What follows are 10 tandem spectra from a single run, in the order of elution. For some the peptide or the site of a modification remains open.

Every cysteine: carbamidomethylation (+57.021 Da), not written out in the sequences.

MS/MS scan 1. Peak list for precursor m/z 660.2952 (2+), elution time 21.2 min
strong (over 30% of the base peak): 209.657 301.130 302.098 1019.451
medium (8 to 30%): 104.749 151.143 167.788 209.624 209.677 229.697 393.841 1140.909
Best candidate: YHHQFTDSER
Estimated confidence: tentative
Neutral mass: 1318.576 Da
Interpreted peaks: 1019.451 [y8], 301.130 [b2]

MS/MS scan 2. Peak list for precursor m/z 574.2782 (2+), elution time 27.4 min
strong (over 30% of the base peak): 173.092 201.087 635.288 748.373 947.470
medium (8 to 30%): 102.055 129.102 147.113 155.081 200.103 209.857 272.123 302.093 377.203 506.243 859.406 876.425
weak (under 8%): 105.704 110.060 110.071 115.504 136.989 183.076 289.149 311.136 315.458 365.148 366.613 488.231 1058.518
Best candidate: AEAQLEETEK
Estimated confidence: firm
Calculated monoisotopic mass: 1146.5404 Da
Precursor mass error: +1.2 ppm
Bonds covered: 7 of 9
Neutral mass: 1146.542 Da
Interpreted peaks: 147.113 [y1], 377.203 [y3], 506.243 [y4], 635.288 [y5], 748.373 [y6], 876.425 [y7], 947.470 [y8], 201.087 [b2], 272.123 [b3], 129.102 [y1-18], 488.231 [y4-18], 859.406 [y7-17], 183.076 [b2-18], 173.092 [a2], 200.103 [internal-AQ], 102.055 [imm(E)]

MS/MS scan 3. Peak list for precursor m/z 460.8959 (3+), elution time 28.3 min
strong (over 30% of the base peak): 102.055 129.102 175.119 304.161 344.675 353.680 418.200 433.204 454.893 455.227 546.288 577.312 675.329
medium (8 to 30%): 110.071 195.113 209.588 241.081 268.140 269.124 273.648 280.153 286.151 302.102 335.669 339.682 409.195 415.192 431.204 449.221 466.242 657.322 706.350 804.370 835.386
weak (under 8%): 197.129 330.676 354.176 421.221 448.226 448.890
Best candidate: ERYKEELEER
Estimated confidence: firm
Calculated monoisotopic mass: 1379.6681 Da
Precursor mass error: -1.6 ppm
Bonds covered: 7 of 9
Neutral mass: 1379.666 Da
Interpreted peaks: 175.119 [y1], 304.161 [y2], 433.204 [y3], 546.288 [y4], 273.648 [y4^2+], 675.329 [y5], 804.370 [y6], 286.151 [b2], 577.312 [b4], 706.350 [b5], 353.680 [b5^2+], 835.386 [b6], 418.200 [b6^2+], 415.192 [y3-18], 657.322 [y5-18], 268.140 [b2-18], 269.124 [b2-17], 431.204 [b3-18], 280.153 [b4-18^2+], 344.675 [b5-18^2+], 409.195 [b6-18^2+], 102.055 [a1], 421.221 [a3], 454.893 [precursor-18^3+], 455.227 [precursor-17^3+]

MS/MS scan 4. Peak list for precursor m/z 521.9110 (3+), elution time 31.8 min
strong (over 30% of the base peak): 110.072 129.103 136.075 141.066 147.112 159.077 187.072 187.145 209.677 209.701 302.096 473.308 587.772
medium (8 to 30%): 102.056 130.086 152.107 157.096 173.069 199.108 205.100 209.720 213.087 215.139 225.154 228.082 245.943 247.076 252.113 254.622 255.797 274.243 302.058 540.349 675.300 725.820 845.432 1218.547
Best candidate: LTMDEEDEQPTKK
Estimated confidence: firm
Calculated monoisotopic mass: 1562.7134 Da
Precursor mass error: -1.4 ppm
Bonds covered: 6 of 12
Neutral mass: 1562.711 Da
Interpreted peaks: 147.112 [y1], 473.308 [y4], 845.432 [y7], 1218.547 [y10], 675.300 [y11^2+], 725.820 [y12^2+], 215.139 [b2], 129.103 [y1-18], 130.086 [y1-17], 187.145 [a2], 102.056 [imm(E)]

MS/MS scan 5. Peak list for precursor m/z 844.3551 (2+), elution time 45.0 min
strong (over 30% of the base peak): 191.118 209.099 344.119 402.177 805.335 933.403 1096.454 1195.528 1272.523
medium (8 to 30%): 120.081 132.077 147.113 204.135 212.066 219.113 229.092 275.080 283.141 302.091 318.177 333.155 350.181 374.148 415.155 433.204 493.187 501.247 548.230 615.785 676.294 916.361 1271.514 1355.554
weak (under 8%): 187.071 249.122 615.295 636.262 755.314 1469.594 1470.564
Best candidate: AFNCVYQEQDDNGK
Estimated confidence: firm
Calculated monoisotopic mass: 1686.6944 Da
Precursor mass error: +0.7 ppm
Bonds covered: 12 of 13
Neutral mass: 1686.696 Da
Interpreted peaks: 147.113 [y1], 204.135 [y2], 318.177 [y3], 433.204 [y4], 548.230 [y5], 676.294 [y6], 805.335 [y7], 933.403 [y8], 1096.454 [y9], 1195.528 [y10], 1355.554 [y11], 1469.594 [y12], 219.113 [b2], 333.155 [b3], 493.187 [b4], 755.314 [b6], 916.361 [y8-17], 191.118 [a2], 275.080 [internal-NC], 374.148 [internal-NCV], 120.081 [imm(F)]

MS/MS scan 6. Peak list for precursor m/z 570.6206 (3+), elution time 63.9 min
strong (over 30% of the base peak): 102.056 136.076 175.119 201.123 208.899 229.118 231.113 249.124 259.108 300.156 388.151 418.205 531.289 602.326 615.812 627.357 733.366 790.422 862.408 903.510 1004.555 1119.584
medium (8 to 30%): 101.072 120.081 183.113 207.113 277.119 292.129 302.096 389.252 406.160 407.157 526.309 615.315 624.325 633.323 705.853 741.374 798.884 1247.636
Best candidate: IDAYQDTLYTHTLR
Estimated confidence: firm
Calculated monoisotopic mass: 1708.8420 Da
Precursor mass error: -1.2 ppm
Bonds covered: 12 of 13
Neutral mass: 1708.840 Da
Interpreted peaks: 175.119 [y1], 389.252 [y3], 526.309 [y4], 627.357 [y5], 790.422 [y6], 903.510 [y7], 1004.555 [y8], 1119.584 [y9], 1247.636 [y10], 624.325 [y10^2+], 705.853 [y11^2+], 741.374 [y12^2+], 798.884 [y13^2+], 229.118 [b2], 300.156 [b3], 615.315 [y10-18^2+], 615.812 [y10-17^2+], 201.123 [a2], 292.129 [internal-YQ], 407.157 [internal-YQD], 101.072 [imm(Q)], 136.076 [imm(Y)]
Looks chimeric with: EFEMALQDR/2 at m/z 569.76, with 277.119 [b2], 406.160 [b3], 418.205 [y3], 531.289 [y4], 602.326 [y5], 733.366 [y6], 862.408 [y7]

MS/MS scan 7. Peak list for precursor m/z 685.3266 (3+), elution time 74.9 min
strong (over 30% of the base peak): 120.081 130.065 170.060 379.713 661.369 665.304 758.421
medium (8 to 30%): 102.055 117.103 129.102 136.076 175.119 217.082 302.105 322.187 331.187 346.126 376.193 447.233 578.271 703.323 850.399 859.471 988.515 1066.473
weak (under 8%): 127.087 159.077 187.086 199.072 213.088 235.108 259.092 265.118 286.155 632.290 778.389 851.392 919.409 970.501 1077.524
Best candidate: SAKDETAFSEETPPLEFR
Estimated confidence: firm
Calculated monoisotopic mass: 2052.9640 Da
Precursor mass error: -2.9 ppm
Bonds covered: 10 of 17
Neutral mass: 2052.958 Da
Interpreted peaks: 175.119 [y1], 322.187 [y2], 661.369 [y5], 331.187 [y5^2+], 758.421 [y6], 379.713 [y6^2+], 859.471 [y7], 988.515 [y8], 159.077 [b2], 632.290 [b6], 703.323 [b7], 850.399 [b8], 1066.473 [b10], 970.501 [y8-18], 919.409 [b9-18], 199.072 [internal-SE-18], 217.082 [internal-SE], 235.108 [internal-FS], 259.092 [internal-EE], 346.126 [internal-DET], 102.055 [imm(E)], 120.081 [imm(F)]

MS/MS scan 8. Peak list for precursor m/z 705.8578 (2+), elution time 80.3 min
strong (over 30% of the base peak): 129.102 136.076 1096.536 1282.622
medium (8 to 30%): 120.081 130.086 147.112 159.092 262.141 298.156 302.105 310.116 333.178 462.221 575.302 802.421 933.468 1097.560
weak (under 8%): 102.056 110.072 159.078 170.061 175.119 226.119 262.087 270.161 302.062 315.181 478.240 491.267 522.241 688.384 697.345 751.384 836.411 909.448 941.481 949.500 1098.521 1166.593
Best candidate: KWYMNILEADK
Estimated confidence: firm
Calculated monoisotopic mass: 1409.7013 Da
Precursor mass error: -0.2 ppm
Bonds covered: 10 of 10
Neutral mass: 1409.701 Da
Interpreted peaks: 147.112 [y1], 262.141 [y2], 333.178 [y3], 462.221 [y4], 575.302 [y5], 688.384 [y6], 802.421 [y7], 933.468 [y8], 1096.536 [y9], 1282.622 [y10], 315.181 [b2], 478.240 [b3], 836.411 [b6], 949.500 [b7], 129.102 [y1-18], 130.086 [y1-17], 298.156 [b2-17], 697.345 [precursor-17^2+], 522.241 [internal-YMNI], 102.056 [imm(E)], 136.076 [imm(Y)], 159.092 [imm(W)]

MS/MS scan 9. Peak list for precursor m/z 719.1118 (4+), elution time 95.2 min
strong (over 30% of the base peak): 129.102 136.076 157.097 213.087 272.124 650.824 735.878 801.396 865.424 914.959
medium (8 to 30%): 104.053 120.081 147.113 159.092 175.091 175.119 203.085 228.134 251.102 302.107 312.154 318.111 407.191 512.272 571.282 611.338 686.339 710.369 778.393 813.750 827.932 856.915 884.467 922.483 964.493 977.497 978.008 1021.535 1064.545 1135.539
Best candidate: GVDYPDVSLVVQMGLPSDREQYIHR
Estimated confidence: good
Calculated monoisotopic mass: 2872.4178 Da
Precursor mass error: +0.1 ppm
Bonds covered: 11 of 24
Neutral mass: 2872.418 Da
Interpreted peaks: 175.119 [y1], 650.824 [y10^2+], 735.878 [y12^2+], 801.396 [y13^2+], 865.424 [y14^2+], 914.959 [y15^2+], 964.493 [y16^2+], 1064.545 [y18^2+], 813.750 [y21^3+], 157.097 [b2], 272.124 [b3], 856.915 [y14-17^2+], 129.102 [a2], 213.087 [internal-PD], 228.134 [internal-VQ], 312.154 [internal-PDV], 512.272 [internal-PDVSL], 611.338 [internal-PDVSLV], 104.053 [imm(M)], 136.076 [imm(Y)]

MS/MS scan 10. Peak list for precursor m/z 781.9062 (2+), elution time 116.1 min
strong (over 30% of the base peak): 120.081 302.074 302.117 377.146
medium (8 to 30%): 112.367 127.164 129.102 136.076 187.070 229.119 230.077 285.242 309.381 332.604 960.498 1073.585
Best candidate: NDFLIDDVLGLGSGK
Estimated confidence: good
Calculated monoisotopic mass: 1561.7988 Da
Precursor mass error: -0.6 ppm
Bonds covered: 4 of 14
Neutral mass: 1561.798 Da
Interpreted peaks: 960.498 [y10], 1073.585 [y11], 230.077 [b2], 377.146 [b3], 129.102 [y1-18], 229.119 [internal-ID], 120.081 [imm(F)]

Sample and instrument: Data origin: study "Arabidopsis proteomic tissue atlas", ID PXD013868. Source species: Arabidopsis thaliana. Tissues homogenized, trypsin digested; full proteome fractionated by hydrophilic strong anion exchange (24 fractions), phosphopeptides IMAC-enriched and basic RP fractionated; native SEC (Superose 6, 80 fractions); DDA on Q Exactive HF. Experimental condition: strain: Columbia-0; genotype: wild type. Digestion protease: trypsin. Mass spectrometer: Q Exactive HF. Fragmentation method: HCD.